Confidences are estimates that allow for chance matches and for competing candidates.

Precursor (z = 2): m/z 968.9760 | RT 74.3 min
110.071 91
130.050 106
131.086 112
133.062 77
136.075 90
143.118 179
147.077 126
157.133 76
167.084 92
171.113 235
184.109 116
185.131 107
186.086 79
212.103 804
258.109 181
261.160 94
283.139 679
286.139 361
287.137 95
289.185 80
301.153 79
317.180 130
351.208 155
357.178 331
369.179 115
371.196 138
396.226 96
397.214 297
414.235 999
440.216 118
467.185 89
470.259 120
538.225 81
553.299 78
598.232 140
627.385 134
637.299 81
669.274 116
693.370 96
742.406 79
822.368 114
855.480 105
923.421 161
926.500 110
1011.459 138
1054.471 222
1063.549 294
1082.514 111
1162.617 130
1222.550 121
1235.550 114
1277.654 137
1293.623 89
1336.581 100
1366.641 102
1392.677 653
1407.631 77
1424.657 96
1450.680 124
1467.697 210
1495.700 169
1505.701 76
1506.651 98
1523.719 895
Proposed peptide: VADALTNAVAHVDDMPNAL 99%
Chemical formula: C82H133N23O29S | Cleavages seen: 13 of 18 | Source protein: Hemoglobin subunit alpha (HBA1, P69905) | Location: 63-81 | Species: Homo sapiens | Measured neutral mass: 1935.937 Da | Specificity: one end was not made by the enzyme | Residues the ladder does not order: V1-A2, N7-V9, N17-L19
Identified fragments:
110.071	imm(H)
143.118	a2
171.113	b2
184.109	int PN-CO
186.086	int NA
212.103	int PN
258.109	int ADA
283.139	int PNA
286.139	b3
287.137	int TNA
317.180	y3
357.178	b4
371.196	int ADAL
396.226	y4-H2O
397.214	y4-NH3
414.235	y4
470.259	b5
553.299	b6-H2O
926.500	b10
1011.459	y9
1063.549	b11
1082.514	y10
1162.617	b12
1235.550	y12-NH3
1277.654	b13
1366.641	y13
1392.677	b14
1450.680	y14-NH3
1467.697	y14
1505.701	b15-H2O
1523.719	b15

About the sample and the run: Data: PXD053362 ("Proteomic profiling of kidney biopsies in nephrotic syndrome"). The sample comes from Homo sapiens. Sample details: material: laser-microdissected kidney biopsy tissue (FFPE); clinical group: idiopathic nephrotic syndrome. The proteins were cleaved with trypsin. Acquisition: HCD on Orbitrap Exploris 480.